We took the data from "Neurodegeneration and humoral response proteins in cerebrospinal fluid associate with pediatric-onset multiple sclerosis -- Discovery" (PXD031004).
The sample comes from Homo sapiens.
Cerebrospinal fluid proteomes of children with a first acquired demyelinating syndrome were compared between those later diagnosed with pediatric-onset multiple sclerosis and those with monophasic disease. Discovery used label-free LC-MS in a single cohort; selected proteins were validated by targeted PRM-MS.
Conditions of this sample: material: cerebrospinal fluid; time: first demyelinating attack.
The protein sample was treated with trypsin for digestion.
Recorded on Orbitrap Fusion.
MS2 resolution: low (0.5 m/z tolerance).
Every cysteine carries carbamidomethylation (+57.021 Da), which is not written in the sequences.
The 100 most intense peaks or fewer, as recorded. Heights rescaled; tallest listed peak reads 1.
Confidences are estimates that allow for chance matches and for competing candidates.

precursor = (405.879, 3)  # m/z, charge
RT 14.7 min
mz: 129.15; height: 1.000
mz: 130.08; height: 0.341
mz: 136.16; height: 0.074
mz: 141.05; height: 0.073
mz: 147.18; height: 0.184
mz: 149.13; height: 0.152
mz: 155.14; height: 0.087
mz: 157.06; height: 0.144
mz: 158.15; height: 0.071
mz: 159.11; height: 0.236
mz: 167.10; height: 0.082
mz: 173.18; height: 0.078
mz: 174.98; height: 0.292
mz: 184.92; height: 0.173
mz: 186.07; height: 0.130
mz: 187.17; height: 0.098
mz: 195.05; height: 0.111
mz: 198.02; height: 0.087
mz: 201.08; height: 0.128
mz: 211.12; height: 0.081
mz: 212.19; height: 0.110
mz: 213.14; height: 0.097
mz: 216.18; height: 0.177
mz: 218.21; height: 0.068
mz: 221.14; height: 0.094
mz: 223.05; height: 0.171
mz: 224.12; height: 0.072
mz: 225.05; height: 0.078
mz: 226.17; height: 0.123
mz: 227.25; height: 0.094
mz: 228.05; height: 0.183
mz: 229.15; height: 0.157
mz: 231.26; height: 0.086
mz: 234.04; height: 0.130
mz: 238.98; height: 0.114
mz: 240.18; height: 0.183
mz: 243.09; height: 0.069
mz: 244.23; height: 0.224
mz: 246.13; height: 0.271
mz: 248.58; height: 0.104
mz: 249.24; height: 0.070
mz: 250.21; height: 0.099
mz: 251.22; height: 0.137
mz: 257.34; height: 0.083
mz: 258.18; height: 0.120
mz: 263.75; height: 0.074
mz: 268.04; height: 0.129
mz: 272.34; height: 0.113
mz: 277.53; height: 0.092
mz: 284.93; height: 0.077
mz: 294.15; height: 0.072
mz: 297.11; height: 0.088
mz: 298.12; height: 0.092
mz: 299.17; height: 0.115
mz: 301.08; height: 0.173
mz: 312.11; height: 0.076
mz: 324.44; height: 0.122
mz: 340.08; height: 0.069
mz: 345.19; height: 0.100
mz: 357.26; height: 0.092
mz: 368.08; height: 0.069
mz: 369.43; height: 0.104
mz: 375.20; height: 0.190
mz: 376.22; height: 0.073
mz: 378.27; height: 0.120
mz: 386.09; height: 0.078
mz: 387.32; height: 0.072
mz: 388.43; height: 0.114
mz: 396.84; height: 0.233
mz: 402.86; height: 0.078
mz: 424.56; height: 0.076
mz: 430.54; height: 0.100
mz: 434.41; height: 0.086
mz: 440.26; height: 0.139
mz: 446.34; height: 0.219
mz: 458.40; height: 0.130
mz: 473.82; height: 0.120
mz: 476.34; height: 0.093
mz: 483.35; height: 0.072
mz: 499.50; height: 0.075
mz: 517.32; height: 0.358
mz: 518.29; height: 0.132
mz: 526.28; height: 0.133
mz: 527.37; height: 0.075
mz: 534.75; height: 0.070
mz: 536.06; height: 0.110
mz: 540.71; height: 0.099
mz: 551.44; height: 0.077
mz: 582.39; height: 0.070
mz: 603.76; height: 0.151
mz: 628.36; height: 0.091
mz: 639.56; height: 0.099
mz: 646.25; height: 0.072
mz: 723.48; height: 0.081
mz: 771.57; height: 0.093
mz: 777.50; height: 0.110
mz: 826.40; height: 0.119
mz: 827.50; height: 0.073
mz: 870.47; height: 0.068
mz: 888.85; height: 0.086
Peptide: GAGGGGPPQAPPPR
Assignment confidence: favoured
Observed mass: 1214.615 Da
Ions assigned:
b(2) 129.15
y(1) 174.98
b(4) 243.09
y(2) 272.34
b(6) 357.26
y(8)++ 430.54
b(8) 551.44